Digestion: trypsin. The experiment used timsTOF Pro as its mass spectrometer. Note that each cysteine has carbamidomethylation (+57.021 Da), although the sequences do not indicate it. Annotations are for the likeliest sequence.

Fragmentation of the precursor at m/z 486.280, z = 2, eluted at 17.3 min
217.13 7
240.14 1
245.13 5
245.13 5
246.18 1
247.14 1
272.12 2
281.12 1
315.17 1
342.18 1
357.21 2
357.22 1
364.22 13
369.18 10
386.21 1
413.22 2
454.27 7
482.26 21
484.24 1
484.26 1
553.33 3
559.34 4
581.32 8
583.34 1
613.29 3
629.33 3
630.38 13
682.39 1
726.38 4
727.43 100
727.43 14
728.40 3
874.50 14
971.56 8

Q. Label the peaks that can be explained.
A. 246.18 is y2 +VK, 559.34 is y5 +AEL, 630.38 is y6 +A, 727.43 is y7 +P, 364.22 is y7^2+, 874.50 is y8 +F, 245.13 is b2 +PF, 342.18 is b3 +P, 413.22 is b4 +A, 484.26 is b5 +A, 613.29 is b6 +E, 726.38 is b7 +L, 217.13 is a2, 971.56 is precursor, 240.14 is int(PAA), 272.12 is int(AAE), 369.18 is int(PAAE), 482.26 is int(PAAEL), 581.32 is int(PAAELV)

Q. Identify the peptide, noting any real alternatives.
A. PFPAAELVK, 99%

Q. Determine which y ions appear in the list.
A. y2, y5, y6, y7 and y8.

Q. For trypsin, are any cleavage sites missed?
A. No.

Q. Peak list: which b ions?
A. b2, b3, b4, b5, b6 and b7.